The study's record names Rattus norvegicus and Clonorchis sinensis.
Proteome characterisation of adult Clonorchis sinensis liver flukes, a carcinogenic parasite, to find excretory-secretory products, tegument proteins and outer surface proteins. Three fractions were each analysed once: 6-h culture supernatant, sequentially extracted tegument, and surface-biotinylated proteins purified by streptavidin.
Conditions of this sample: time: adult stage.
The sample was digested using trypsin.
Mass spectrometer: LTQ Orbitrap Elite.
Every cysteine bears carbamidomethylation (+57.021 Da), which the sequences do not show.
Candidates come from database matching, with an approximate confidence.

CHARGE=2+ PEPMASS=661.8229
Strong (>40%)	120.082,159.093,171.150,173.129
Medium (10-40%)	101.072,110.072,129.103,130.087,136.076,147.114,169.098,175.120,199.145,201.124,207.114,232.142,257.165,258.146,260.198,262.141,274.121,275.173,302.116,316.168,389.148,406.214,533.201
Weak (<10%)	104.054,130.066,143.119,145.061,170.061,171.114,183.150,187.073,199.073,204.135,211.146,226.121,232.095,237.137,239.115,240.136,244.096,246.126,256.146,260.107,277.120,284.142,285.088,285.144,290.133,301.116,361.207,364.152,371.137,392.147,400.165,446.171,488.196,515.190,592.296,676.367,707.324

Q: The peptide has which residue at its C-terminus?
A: K, that is, lysine.

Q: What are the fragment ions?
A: 147.114 y1 +K, 275.173 y2 +Q, 406.214 y3 +M, 592.296 y4 +W, 707.324 y5 +D, 199.145 b2 +VV, 129.103 y1-H2O, 130.087 y1-NH3, 257.165 y2-H2O, 258.146 y2-NH3, 171.150 a2, 232.095 int. SGS, 371.137 int. SWD-H2O, 389.148 int. SWD, 446.171 int. GSWD, 488.196 int. WDW, 101.072 immonium Q, 104.054 immonium M, 159.093 immonium W

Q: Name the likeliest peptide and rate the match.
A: VVSGSWDWMQK
Estimated probability: 99%

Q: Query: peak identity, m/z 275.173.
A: The signal at m/z 275.173 is annotated y2: the last 2 residues (QK), charge 1+.

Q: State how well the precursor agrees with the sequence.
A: The expected m/z is 661.8135, making the error +14.2 ppm.

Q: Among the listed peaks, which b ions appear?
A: b2.

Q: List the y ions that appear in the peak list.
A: y1, y2, y3, y4 and y5.